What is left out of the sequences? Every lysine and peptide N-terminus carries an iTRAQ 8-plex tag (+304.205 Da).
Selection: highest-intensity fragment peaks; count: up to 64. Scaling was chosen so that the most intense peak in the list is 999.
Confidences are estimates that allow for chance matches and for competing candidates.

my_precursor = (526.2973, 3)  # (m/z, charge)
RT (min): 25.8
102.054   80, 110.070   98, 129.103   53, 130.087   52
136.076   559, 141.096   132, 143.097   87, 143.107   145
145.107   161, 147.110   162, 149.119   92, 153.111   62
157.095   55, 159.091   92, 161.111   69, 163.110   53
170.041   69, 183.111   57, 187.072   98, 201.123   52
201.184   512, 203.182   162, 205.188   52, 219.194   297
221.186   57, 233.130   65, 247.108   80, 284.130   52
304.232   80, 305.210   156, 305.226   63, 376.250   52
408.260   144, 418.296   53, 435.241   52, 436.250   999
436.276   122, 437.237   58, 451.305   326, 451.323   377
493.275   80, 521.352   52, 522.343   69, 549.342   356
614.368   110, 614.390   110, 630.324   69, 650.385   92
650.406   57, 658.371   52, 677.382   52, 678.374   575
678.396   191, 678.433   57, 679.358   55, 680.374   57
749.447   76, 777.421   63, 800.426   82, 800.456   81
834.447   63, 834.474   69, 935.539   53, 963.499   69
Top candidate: MIEVGEYK
Probability: 99%
Modified residues: only the fixed ones
Molecular formula: C57[13C]14H117N15[15N]2O20S
Calculated mass: 1575.8792 Da
Matched intensity: 47%
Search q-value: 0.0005
Observed mass: 1575.870 Da
Peak identities:
102.054   80 immonium E, 110.070   98 ?, 129.103   53 int. VG-CO, 130.087   52 ?
136.076   559 immonium Y, 141.096   132 ?, 143.097   87 ?, 143.107   145 ?
145.107   161 ?, 147.110   162 ?, 149.119   92 ?, 153.111   62 ?
157.095   55 int. VG, 159.091   92 ?, 161.111   69 ?, 163.110   53 ?
170.041   69 ?, 183.111   57 ?, 187.072   98 int. GE, 201.123   52 ?
201.184   512 ?, 203.182   162 ?, 205.188   52 ?, 219.194   297 ?
221.186   57 ?, 233.130   65 ?, 247.108   80 ?, 284.130   52 ?
304.232   80 ?, 305.210   156 tag ion, 305.226   63 ?, 376.250   52 ?
408.260   144 a1, 418.296   53 ?, 435.241   52 ?, 436.250   999 b1
436.276   122 ?, 437.237   58 ?, 451.305   326 ?, 451.323   377 y1
493.275   80 ?, 521.352   52 a2, 522.343   69 ?, 549.342   356 b2
614.368   110 ?, 614.390   110 y2, 630.324   69 ?, 650.385   92 a3
650.406   57 ?, 658.371   52 ?, 677.382   52 ?, 678.374   575 b3
678.396   191 ?, 678.433   57 ?, 679.358   55 ?, 680.374   57 ?
749.447   76 a4, 777.421   63 b4, 800.426   82 ?, 800.456   81 y4
834.447   63 ?, 834.474   69 b5, 935.539   53 ?, 963.499   69 b6

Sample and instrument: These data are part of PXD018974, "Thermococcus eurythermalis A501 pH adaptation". Organism of origin: Thermococcus eurythermalis. Sample conditions: strain: A501; material: cells; medium: Thermococcales rich medium; time: mid-exponential phase; mixed conditions: pH 4, pH 7 (control), pH 9; genome: CP008887-CP008888. The proteins were cleaved with trypsin. Analysis was carried out on TripleTOF 5600.